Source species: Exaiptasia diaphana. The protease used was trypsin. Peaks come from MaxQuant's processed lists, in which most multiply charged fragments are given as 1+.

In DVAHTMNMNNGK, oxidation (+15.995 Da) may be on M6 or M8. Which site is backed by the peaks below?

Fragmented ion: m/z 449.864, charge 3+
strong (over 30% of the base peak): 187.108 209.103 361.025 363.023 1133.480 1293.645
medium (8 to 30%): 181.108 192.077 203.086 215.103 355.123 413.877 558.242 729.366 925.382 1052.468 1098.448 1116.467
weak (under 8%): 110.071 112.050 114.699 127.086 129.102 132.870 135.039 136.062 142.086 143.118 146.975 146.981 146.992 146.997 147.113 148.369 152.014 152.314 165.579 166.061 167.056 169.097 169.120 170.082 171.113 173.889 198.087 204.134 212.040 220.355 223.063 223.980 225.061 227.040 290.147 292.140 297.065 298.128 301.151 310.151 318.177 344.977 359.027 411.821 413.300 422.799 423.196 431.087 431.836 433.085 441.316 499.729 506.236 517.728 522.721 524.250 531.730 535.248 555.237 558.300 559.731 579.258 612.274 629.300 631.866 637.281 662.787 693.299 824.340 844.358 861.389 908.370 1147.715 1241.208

Ion(s) y5 at 579.258 and y6 at 693.299: match for M8, no match for M6. The modification is on M8: DVAHTMNM[+15.9949]NNGK.

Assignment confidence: 0.99
Peak labels: y1 +K (147.113) | y2 +G (204.134) | y3 +N (318.177) | y5 +M[+15.9949]N (579.258) | y6 +N (693.299) | y7 +M (824.340) | y8 +T (925.382) | y9++ +H (531.730) | y10 +A (1133.480) | b2 +DV (215.103) | b4 +AH (423.196) | b5 +T (524.250) | y1-H2O (129.102) | y3-NH3 (301.151) | y6-CH4SO (629.300) | y8-CH4SO (861.389) | y8-NH3 (908.370) | y9-CH4SO++ (499.729) | y9-H2O++ (522.721) | y10-NH3 (1116.467) | y10-H2O++ (558.242) | b5-H2O (506.236) | b6-H2O (637.281) | a2 (187.108) | VA-CO internal (143.118) | VA internal (171.113) | AH-CO internal (181.108) | AH internal (209.103) | AHT-H2O internal (292.140) | AHT internal (310.151) | H immonium (110.071)